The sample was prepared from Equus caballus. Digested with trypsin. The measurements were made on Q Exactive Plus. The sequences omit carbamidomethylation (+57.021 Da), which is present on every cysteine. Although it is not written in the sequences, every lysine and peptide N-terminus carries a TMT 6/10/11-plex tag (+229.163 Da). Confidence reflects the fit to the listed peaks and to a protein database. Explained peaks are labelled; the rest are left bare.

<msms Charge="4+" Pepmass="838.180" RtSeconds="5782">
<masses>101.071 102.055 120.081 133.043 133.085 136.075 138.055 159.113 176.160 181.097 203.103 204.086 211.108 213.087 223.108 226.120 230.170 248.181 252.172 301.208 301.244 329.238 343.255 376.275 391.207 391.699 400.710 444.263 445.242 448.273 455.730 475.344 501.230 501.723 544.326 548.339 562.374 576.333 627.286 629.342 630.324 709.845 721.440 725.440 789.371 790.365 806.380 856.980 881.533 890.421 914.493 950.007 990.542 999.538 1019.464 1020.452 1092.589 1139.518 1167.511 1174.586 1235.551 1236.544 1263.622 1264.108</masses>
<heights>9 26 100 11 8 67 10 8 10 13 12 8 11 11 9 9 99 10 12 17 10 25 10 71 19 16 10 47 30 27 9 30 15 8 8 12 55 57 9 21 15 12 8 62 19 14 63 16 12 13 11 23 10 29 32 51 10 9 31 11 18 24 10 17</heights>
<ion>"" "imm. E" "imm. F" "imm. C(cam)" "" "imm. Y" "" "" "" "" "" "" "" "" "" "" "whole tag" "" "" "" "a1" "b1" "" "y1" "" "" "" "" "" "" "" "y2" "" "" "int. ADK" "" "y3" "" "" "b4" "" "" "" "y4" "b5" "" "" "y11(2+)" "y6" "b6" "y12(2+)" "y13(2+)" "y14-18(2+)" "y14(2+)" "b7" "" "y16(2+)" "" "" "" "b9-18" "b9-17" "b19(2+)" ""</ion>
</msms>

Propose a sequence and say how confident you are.
VNGECTEFSVVADKTEEDGVYSVK
Probability correct: 99%